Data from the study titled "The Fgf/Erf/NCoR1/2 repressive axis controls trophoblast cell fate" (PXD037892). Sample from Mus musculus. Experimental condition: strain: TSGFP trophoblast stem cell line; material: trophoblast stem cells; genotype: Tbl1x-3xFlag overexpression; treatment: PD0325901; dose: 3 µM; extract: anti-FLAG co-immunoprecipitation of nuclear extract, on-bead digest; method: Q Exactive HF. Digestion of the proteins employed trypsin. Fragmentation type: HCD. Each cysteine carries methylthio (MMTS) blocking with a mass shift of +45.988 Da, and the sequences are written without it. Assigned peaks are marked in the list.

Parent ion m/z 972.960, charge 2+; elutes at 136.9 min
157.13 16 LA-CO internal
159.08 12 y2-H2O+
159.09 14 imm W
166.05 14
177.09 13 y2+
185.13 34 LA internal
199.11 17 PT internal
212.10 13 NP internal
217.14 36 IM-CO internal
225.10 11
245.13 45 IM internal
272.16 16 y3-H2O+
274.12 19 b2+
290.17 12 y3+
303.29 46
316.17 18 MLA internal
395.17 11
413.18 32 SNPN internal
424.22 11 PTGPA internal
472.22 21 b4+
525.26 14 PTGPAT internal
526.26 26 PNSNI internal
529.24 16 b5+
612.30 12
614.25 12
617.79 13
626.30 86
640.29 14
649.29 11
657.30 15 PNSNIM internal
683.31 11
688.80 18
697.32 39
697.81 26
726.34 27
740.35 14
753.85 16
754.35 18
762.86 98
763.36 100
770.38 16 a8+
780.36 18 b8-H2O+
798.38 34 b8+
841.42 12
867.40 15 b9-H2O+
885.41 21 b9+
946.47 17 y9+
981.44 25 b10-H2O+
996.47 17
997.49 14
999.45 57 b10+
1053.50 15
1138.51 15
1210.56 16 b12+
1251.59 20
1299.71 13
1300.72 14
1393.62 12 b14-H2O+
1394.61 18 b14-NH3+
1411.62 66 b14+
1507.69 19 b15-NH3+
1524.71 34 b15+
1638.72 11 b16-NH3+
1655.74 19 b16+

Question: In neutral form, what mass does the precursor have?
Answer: The calculation (m/z − 1.00728) × 2 returns 1943.905 Da.

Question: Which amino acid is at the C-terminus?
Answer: S = serine.

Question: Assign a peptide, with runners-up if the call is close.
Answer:
- WSPTGPATSNPNSNIMLAS	0.99

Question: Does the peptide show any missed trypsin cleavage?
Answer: None present.